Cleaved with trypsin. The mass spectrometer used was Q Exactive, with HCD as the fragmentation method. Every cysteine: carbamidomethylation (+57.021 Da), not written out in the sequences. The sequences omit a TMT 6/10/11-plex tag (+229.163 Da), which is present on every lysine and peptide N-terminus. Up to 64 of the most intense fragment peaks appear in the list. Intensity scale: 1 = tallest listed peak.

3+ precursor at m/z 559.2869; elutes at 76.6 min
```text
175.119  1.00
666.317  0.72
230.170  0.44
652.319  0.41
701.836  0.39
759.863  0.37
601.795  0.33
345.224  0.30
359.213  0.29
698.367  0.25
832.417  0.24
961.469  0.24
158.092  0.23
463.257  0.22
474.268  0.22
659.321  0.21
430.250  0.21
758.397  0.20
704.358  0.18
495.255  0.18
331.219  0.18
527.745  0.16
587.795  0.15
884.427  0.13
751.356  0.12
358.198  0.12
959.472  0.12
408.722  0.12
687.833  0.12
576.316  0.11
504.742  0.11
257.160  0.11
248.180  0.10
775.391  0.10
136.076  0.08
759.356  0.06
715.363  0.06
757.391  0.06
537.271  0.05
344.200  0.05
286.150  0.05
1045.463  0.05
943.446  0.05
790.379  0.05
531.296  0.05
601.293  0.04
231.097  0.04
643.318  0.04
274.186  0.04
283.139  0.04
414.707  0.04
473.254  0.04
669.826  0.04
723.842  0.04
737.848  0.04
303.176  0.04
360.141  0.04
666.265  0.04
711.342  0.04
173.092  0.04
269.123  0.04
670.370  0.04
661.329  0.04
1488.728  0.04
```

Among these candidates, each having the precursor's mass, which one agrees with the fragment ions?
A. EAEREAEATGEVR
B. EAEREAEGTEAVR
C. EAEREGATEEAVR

Answer: C
Matched b and y ions: 10 for A, 14 for B and 16 for C.

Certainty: 99%
Peak identities: 158.09: y1-17, 173.09: AT internal, 175.12: y1, 230.17: tag ion, 231.10: TE internal, 257.16: y2-17, 274.19: y2, 286.15: ER internal, 331.22: a1, 345.22: y3, 358.20: b4^2+, 359.21: b1, 360.14: TEE internal, 430.25: b2, 474.27: y4, 531.30: a3, 537.27: b8^2+, 601.80: b9^2+, 659.32: y12^2+, 666.32: b10^2+, 698.37: b4-17, 701.84: b11^2+, 704.36: y6, 757.39: y7-18, 775.39: y7, 832.42: y8, 884.43: b6-17, 943.45: y9-18, 961.47: y9